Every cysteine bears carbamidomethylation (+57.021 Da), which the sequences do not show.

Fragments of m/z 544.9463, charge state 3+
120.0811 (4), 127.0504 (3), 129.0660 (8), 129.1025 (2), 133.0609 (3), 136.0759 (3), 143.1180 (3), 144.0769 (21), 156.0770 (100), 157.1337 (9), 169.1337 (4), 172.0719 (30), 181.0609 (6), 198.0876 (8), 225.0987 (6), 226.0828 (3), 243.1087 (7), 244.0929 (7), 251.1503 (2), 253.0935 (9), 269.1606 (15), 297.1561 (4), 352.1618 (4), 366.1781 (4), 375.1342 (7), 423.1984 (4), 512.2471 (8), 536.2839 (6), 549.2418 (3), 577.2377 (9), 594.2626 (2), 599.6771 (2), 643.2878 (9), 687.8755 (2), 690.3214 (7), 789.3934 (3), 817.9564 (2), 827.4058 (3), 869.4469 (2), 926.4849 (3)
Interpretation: [Carbamyl]-QAVDHLVALMDQLH
Posterior probability: 0.75
Identified fragments:
120.0811 4 n/a
127.0504 3 n/a
129.0660 8 n/a
129.1025 2 n/a
133.0609 3 n/a
136.0759 3 n/a
143.1180 3 n/a
144.0769 21 a1
156.0770 100 y1
157.1337 9 n/a
169.1337 4 n/a
172.0719 30 b1
181.0609 6 n/a
198.0876 8 n/a
225.0987 6 b2-18
226.0828 3 b2-17
243.1087 7 b2
244.0929 7 internal DQ
251.1503 2 y2-18
253.0935 9 internal DH
269.1606 15 y2
297.1561 4 n/a
352.1618 4 internal VDH
366.1781 4 internal DHL
375.1342 7 internal MDQ
423.1984 4 internal AVDH
512.2471 8 y4
536.2839 6 n/a
549.2418 3 n/a
577.2377 9 b5-17
594.2626 2 b5
599.6771 2 n/a
643.2878 9 y5
687.8755 2 n/a
690.3214 7 b6-17
789.3934 3 b7-17
817.9564 2 n/a
827.4058 3 y7
869.4469 2 n/a
926.4849 3 y8

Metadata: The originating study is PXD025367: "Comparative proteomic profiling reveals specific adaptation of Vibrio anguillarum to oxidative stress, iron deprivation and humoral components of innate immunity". The sample was taken from Vibrio anguillarum. The protease here was trypsin. The peptide ions were fragmented by HCD; the mass spectrometer was Q Exactive.